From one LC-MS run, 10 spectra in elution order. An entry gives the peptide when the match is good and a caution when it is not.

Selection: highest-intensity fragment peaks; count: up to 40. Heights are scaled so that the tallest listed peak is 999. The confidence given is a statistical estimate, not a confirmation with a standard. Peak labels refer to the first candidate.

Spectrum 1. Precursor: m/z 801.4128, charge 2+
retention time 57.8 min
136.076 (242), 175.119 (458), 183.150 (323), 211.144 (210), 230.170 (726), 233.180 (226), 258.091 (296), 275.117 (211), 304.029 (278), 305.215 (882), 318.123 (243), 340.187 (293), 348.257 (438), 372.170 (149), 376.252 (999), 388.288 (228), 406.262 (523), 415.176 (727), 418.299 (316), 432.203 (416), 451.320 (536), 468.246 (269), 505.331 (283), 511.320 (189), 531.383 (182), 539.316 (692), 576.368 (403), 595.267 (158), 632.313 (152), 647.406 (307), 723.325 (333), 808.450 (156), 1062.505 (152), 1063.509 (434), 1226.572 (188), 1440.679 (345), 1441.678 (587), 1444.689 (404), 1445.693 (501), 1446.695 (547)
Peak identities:
b1+ 376.252
intact tag 305.215
y3-NH3+ 415.176
b2+ 539.316
y1+ 175.119
a1+ 348.257
y8+ isotope 1063.509
y3+ 432.203
y5+ 723.325
int. PIE 340.187
int. PIEQ 468.246
y2-NH3+ 318.123
imm. Y 136.076
a2+ 511.320
y4+ 595.267
y8+ 1062.505
Call: [TMTpro]-AYPIEQYPC[Carbamidomethyl]R isolated at M+1
Chance of being right: 99%
Theoretical neutral mass: 1599.8040 Da; Cleavages seen: 6 of 9; Organism: Rattus norvegicus; Precursor neutral mass: 1600.811 Da (M+1 peak); Stretches of unproven order: P3-E5, P8-C9

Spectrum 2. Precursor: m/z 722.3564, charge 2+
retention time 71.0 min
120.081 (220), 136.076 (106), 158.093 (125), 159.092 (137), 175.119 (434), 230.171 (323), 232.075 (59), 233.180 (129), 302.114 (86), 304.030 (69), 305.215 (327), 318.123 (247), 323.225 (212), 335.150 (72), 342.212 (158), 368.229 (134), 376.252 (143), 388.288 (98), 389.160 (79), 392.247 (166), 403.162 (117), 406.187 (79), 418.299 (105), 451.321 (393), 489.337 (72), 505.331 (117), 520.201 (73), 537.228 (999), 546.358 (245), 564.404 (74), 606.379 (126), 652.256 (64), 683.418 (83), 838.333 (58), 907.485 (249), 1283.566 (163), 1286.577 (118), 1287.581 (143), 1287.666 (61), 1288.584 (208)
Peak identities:
y4+ 537.228
y1+ 175.119
intact tag 305.215
b5+ 907.485
y2-NH3+ 318.123
b1+ 392.247
imm. W 159.092
b3+ 606.379
y1-NH3+ 158.093
b2+ 505.331
int. TWD 403.162
int. WD 302.114
y3-NH3+ 389.160
y3+ 406.187
y4-NH3+ 520.201
y2+ 335.150
y5+ 652.256
int. AC[Carbamidomethyl] 232.075
y6+ 838.333
Call: [TMTpro]-SLTWDMAC[Carbamidomethyl]R
Chance of being right: 99%
Theoretical neutral mass: 1442.6971 Da; Cleavages seen: 8 of 8; Precursor neutral mass: 1442.698 Da; Stretches of unproven order: none

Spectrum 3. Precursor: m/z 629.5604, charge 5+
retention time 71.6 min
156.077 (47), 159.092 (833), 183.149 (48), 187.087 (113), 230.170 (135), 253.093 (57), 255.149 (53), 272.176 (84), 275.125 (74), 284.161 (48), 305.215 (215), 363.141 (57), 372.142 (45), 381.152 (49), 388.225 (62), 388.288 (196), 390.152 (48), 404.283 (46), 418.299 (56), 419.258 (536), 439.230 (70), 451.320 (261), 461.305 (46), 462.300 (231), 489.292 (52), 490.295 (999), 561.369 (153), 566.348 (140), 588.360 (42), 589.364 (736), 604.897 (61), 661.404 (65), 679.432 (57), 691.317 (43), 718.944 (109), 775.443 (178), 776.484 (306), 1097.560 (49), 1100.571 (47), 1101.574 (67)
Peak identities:
b2+ 490.295
imm. W 159.092
b3+ 589.364
b1+ 419.258
y4+ 776.484
y1+ 451.320
a2+ 462.300
intact tag 305.215
b4+ 775.443
a3+ 561.369
y2+ 566.348
y7++ 718.944
int. HH 275.125
int. STIH 439.230
int. PMK[TMTpro] 661.404
y5++ 604.897
int. HD 253.093
y3+ 679.432
int. HDQ 381.152
int. HHD 390.152
Call: [TMTpro]-NAVWLSTIHHDQPMK[TMTpro]PLDK[TMTpro] isolated at M+1
Chance of being right: 99%
Theoretical neutral mass: 3141.7579 Da; Cleavages seen: 10 of 18; Precursor neutral mass: 3142.766 Da (M+1 peak); Stretches of unproven order: L5-Q12, P13-M14

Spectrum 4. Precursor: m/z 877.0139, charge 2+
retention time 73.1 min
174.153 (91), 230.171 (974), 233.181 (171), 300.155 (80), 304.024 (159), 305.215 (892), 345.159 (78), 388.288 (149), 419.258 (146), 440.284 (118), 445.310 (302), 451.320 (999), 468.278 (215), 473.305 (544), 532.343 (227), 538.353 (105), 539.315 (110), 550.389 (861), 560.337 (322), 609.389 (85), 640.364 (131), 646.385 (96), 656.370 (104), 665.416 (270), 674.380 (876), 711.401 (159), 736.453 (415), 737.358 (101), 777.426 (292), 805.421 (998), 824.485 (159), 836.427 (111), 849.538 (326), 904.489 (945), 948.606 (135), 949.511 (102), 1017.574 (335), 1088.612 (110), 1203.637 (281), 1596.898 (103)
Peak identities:
y1+ 451.320
b5+ 805.421
b6+ 904.489
intact tag 305.215
b4+ 674.380
y2+ 550.389
b2+ 473.305
y4+ 736.453
b7+ 1017.574
y5+ 849.538
b3+ 560.337
a2+ 445.310
a5+ 777.426
b9+ 1203.637
y3+ 665.416
a3+ 532.343
y6+ 948.606
b8+ 1088.612
b4-H2O+ 656.370
a4+ 646.385
int. IAD 300.155
int. NMV 345.159
Call: [TMTpro]-PASNMVIADVK[TMTpro]
Chance of being right: 99%
Theoretical neutral mass: 1752.0101 Da; Cleavages seen: 9 of 10; Precursor neutral mass: 1752.013 Da; Stretches of unproven order: P1-A2

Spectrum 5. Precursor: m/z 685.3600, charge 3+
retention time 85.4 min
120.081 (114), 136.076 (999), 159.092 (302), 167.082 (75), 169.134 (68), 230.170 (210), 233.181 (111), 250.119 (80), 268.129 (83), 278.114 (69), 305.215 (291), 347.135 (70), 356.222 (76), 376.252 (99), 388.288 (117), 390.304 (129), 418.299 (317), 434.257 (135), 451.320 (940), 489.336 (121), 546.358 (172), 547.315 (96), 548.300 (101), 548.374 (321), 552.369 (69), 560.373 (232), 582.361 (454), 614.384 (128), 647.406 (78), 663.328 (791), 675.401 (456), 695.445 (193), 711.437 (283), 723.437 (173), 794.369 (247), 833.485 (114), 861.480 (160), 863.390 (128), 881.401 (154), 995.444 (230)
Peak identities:
imm. Y 136.076
y1+ 451.320
b3+ 663.328
y2+ 582.361
intact tag 305.215
b4+ 794.369
b6+ 995.444
y3+ 695.445
b5+ 881.401
b1+ 434.257
b5-H2O+ 863.390
b2+ 548.300
int. NY-CO 250.119
int. NY 278.114
Call: [TMTpro]-ENDMSNYSLLMK[TMTpro] isolated at M+1
Chance of being right: 99%
Theoretical neutral mass: 2052.0517 Da; Cleavages seen: 9 of 11; Precursor neutral mass: 2053.058 Da (M+1 peak); Stretches of unproven order: Y7-L9

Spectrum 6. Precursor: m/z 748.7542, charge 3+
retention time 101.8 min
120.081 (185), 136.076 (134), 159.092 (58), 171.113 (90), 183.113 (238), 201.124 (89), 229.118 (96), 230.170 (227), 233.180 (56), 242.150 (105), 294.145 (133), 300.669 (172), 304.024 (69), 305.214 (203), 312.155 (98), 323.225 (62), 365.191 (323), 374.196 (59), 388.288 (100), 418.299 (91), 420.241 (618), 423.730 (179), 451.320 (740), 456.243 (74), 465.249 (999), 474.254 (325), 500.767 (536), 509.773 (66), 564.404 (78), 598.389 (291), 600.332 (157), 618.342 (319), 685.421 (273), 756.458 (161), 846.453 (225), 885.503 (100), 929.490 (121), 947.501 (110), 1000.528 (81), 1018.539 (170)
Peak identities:
y1+ 451.320
b1+ 420.241
b3+ 618.342
y2+ 598.389
y3+ 685.421
int. VT-H2O 183.113
b5+ 846.453
intact tag 305.214
imm. F 120.081
b7+ 1018.539
y4+ 756.458
b3-H2O+ 600.332
b6-H2O+ 929.490
b6+ 947.501
int. AIG 242.150
y5+ 885.503
int. EV 229.118
int. IG 171.113
int. VT 201.124
b7-H2O+ 1000.528
Call: [TMTpro]-DPTEVTAIGAVEASFK[TMTpro] isolated at M+1
Chance of being right: 99%
Theoretical neutral mass: 2242.2342 Da; Cleavages seen: 10 of 15; Organism: Rattus norvegicus; Precursor neutral mass: 2243.241 Da (M+1 peak); Stretches of unproven order: P2-T3, E4-V5, I8-V11

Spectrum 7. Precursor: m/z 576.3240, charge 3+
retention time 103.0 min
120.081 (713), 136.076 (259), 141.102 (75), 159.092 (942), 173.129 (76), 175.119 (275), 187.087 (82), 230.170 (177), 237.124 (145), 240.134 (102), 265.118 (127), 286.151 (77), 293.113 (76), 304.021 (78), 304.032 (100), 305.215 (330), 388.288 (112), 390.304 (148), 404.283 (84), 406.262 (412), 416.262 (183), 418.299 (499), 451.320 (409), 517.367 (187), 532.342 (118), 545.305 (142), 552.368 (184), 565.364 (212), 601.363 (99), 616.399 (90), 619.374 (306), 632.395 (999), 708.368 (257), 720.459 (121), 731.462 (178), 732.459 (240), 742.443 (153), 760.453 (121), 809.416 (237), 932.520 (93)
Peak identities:
b3+ 632.395
imm. W 159.092
b1+ 418.299
intact tag 305.215
y1+ 175.119
imm. Y 136.076
y5+ 708.368
b4+ isotope 732.459
y6+ 809.416
b2+ 517.367
y3+ 416.262
b4+ 731.462
a1+ 390.304
int. TY-CO 237.124
y4+ 545.305
int. TY 265.118
y2-NH3+ 286.151
int. YE 293.113
Call: [TMTpro]-LVDVWTYELQR isolated at M+1
Chance of being right: 99%
Theoretical neutral mass: 1724.9422 Da; Cleavages seen: 9 of 10; Precursor neutral mass: 1725.950 Da (M+1 peak); Stretches of unproven order: L9-Q10

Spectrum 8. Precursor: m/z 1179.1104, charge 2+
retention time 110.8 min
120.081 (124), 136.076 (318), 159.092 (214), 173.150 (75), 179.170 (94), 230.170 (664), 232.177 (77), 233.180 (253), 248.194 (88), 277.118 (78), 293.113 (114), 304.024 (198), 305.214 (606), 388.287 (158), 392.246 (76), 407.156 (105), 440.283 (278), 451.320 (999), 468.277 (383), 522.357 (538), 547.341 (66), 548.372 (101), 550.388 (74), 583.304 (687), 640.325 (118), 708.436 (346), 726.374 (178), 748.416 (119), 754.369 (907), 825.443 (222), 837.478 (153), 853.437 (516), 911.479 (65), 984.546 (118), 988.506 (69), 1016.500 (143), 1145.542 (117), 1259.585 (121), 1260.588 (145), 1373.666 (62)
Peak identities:
y1+ 451.320
b4+ 754.369
b2+ 583.304
intact tag 305.214
y2+ 522.357
b5+ 853.437
b1+ 468.277
y3+ 708.436
imm. Y 136.076
a1+ 440.283
a5+ 825.443
imm. W 159.092
a4+ 726.374
y4+ 837.478
b8+ isotope 1260.588
b6+ 1016.500
imm. F 120.081
b8+ 1259.585
y5+ 984.546
b3+ 640.325
b7+ 1145.542
int. YE 293.113
int. YEN 407.156
int. FE 277.118
a6+ 988.506
Call: [TMTpro]-YDGNVYENLFEWAK[TMTpro] isolated at M+1
Chance of being right: 99%
Theoretical neutral mass: 2355.2032 Da; Cleavages seen: 13 of 13; Organism: Rattus norvegicus; Precursor neutral mass: 2356.206 Da (M+1 peak); Stretches of unproven order: none

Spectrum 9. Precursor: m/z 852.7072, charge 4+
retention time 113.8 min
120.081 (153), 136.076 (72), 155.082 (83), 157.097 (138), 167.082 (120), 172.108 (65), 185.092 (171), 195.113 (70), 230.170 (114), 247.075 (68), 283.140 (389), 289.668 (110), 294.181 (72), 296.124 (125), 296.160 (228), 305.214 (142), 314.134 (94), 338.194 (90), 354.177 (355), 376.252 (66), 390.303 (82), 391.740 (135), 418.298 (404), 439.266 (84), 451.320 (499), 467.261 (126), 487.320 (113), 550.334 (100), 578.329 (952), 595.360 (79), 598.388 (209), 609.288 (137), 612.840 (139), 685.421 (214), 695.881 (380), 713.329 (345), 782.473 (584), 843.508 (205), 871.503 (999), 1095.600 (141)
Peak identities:
b5+ 871.503
b2+ 578.329
y4+ 782.473
y1+ 451.320
b1+ 418.298
int. PGQ 283.140
y10++ 695.881
int. PGQA 354.177
int. PPT 296.160
y3+ 685.421
y2+ 598.388
a5+ 843.508
int. SP 185.092
imm. F 120.081
intact tag 305.214
y7+ 1095.600
int. SP-CO 157.097
int. PPTPSE 609.288
y4++ 391.740
int. PGQAL 467.261
int. PSE-H2O 296.124
int. SP-H2O 167.082
a2+ 550.334
int. PSE 314.134
int. PG 155.082
a1+ 390.303
int. PPV 294.181
int. PP 195.113
int. DM 247.075
Call: [TMTpro]-LC[Carbamidomethyl]PPVPGQALM[Oxidation]DMVVSPPTPSEPSFK[TMTpro] isolated at M+2
Chance of being right: 50%
Alternative assignments: [TMTpro]-LC[Carbamidomethyl]PPVPGQALMDM[Oxidation]VVSPPTPSEPSFK[TMTpro] isolated at M+2, probability 40%
The doubt is over which residue is modified.
Organism: Rattus norvegicus; Precursor neutral mass: 3406.800 Da (M+2 peak)

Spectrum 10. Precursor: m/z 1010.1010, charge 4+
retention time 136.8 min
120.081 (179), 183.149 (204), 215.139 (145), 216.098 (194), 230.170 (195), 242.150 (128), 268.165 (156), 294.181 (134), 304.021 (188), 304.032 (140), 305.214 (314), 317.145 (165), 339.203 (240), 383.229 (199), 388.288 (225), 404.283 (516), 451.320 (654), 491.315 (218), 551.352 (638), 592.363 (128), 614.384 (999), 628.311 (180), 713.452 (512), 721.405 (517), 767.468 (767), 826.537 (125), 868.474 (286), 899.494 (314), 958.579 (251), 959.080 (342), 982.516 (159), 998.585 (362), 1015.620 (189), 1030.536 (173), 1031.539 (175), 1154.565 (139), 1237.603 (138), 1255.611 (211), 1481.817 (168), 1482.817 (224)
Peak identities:
b8++ 767.468
b2+ 551.352
b1+ 404.283
b12++ isotope 959.080
intact tag 305.214
y8+ 899.494
b12++ 958.579
int. IQP 339.203
y14+ isotope 1482.817
int. PTLA 383.229
imm. F 120.081
y9+ isotope 1031.539
y9+ 1030.536
y14+ 1481.817
int. PLG 268.165
int. LGA 242.150
Call: [TMTpro]-VFPPNLEK[TMTpro]PTLAIIGLIQPLGAIMPISELQGR isolated at M+3
Chance of being right: 60%
Precursor neutral mass: 4036.375 Da (M+3 peak)

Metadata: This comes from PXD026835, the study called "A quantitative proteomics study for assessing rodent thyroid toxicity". Sample from Rattus norvegicus. Male Wistar rats were fed the direct thyroid toxicant propylthiouracil or the indirect toxicant phenytoin at two doses for 2 or 4 weeks, or 4 weeks plus 2 weeks recovery, with vehicle-diet controls, to study thyroid toxicity by multi-omics. Liver and thyroid proteomes were measured in TMTpro 16-plex mixes, each combining treatment groups, controls and a pooled reference. The runs here are the two fractions of one liver TMT mix. Conditions of this sample: strain: Wistar (RjHan:WI), male; material: liver; fraction: 1. The peptides result from digestion with trypsin. The instrument in this experiment was Q Exactive HF; ions were fragmented by HCD.